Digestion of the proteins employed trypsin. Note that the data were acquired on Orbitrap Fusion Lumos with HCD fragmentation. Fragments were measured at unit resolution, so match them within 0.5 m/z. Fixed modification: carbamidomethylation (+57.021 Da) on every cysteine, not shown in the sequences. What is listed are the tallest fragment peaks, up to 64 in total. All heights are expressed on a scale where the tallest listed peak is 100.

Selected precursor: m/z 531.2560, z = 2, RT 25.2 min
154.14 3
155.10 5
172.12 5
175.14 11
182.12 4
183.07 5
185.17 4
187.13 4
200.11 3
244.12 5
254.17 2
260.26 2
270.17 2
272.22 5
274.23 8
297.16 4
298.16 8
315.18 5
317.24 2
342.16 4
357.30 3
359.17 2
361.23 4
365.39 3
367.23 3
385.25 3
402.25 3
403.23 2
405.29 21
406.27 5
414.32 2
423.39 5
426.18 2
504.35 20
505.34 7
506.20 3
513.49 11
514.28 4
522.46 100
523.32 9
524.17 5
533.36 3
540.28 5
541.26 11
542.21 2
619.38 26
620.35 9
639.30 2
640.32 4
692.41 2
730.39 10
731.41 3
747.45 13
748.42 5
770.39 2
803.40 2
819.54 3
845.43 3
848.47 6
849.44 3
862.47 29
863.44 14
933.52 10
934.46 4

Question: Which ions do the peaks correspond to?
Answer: {"172.12": "a2", "175.14": "y1", "182.12": "b2-H2O", "183.07": "b2-NH3", "200.11": "b2", "274.23": "y2", "297.16": "b3-H2O", "298.16": "b3-NH3", "315.18": "b3", "405.29": "y3", "406.27": "y3 isotope", "426.18": "b4-NH3", "504.35": "y4", "505.34": "y4 isotope", "522.46": "p-H2O 2+", "540.28": "b5-H2O", "541.26": "b5-NH3", "542.21": "b5-NH3 isotope", "619.38": "y5", "620.35": "y5 isotope", "639.30": "b6-H2O", "640.32": "b6-NH3", "730.39": "y6-NH3", "731.41": "y6-NH3 isotope", "747.45": "y6", "748.42": "y6 isotope", "770.39": "b7-H2O", "845.43": "y7-NH3", "862.47": "y7", "863.44": "y7 isotope", "933.52": "y8", "934.46": "y8 isotope"}

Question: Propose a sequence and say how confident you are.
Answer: QADQDVMVR
Probability: 0.99
Could also be: none found

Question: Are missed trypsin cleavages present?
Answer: No site was missed.